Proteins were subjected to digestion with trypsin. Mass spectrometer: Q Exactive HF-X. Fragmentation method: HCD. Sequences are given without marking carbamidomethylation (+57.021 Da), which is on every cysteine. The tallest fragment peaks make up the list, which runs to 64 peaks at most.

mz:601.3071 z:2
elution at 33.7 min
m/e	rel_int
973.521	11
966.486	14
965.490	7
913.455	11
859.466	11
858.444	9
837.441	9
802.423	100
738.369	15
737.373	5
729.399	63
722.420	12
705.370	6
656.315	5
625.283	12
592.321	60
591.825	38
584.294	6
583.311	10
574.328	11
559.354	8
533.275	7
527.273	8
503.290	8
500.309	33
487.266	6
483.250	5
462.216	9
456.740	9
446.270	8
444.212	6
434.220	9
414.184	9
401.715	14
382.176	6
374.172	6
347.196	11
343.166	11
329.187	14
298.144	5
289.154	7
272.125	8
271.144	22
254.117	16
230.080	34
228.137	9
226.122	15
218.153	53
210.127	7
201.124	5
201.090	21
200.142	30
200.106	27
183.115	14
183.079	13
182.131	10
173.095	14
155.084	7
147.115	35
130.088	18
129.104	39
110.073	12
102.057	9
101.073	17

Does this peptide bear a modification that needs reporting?
No modifications to list.

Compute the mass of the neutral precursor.
In daltons, 1200.600, from (m/z − 1.00728) × 2.

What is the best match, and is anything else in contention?
EAAQPMANIEK
ID confidence: confident, 99%

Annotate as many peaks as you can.
101.07 immonium Q; 102.06 a_1; 129.10 y_1-18; 130.09 y_1-17; 147.12 y_1; 173.10 a_2; 183.08 b_2-18; 201.09 b_2; 254.12 b_3-18; 271.14 AAQ internal; 272.13 b_3; 382.18 b_4-18; 401.72 y_7^2; 414.18 PMAN internal; 456.74 y_8-18^2; 503.29 y_4; 527.27 PMANI internal; 574.33 y_5; 656.32 PMANIE internal; 705.37 y_6; 802.42 y_7; 913.46 y_8-17

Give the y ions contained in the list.
y1, y4, y5, y6 and y7.